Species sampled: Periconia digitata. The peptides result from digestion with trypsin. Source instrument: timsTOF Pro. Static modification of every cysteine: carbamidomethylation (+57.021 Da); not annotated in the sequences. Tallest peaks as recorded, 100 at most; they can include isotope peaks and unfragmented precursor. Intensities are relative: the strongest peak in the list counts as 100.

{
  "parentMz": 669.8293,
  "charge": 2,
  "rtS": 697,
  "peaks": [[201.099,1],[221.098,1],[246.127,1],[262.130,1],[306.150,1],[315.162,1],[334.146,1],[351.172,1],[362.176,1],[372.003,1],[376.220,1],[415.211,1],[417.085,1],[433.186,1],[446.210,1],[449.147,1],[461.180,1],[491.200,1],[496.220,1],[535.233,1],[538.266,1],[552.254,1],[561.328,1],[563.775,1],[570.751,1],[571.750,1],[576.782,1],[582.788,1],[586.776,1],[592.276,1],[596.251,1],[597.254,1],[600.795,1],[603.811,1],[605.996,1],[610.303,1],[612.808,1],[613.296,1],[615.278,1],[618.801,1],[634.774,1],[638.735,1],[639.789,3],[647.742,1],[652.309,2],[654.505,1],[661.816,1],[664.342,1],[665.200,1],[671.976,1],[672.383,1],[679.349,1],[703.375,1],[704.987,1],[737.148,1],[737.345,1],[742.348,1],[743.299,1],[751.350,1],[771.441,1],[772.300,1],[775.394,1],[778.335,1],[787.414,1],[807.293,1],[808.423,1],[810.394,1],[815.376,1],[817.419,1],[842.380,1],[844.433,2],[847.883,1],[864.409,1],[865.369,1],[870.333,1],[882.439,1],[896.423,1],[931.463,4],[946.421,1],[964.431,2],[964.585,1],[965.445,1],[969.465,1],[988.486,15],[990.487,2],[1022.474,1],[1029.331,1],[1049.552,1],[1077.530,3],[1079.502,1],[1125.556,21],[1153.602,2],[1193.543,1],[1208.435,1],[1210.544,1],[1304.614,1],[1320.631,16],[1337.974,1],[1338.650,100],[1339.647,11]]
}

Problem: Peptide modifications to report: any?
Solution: No modifications to list.

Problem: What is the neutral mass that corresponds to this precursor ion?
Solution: 1337.644 Da; that is (m/z − 1.00728) times 2.

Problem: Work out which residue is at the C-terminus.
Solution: Lysine, written K.

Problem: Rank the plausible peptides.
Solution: NVHGSGPESVLDK, probability 99%

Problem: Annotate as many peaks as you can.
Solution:
m/z 334.15: b3-17
m/z 351.17: b3
m/z 415.21: int. SVLD
m/z 433.19: b9^2
m/z 552.25: b6
m/z 561.33: y5
m/z 603.81: y12-18^2
m/z 612.81: y12^2
m/z 778.34: b8
m/z 787.41: y7
m/z 844.43: y8
m/z 865.37: b9
m/z 931.46: y9
m/z 946.42: b10-18
m/z 964.43: b10
m/z 988.49: y10
m/z 1077.53: b11
m/z 1125.56: y11
m/z 1338.65: precursor
m/z 1339.65: precursor M+1

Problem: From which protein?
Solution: Uncharacterized protein (PDIGIT_LOCUS11894, A0A9W4UML8), residues 163 to 175.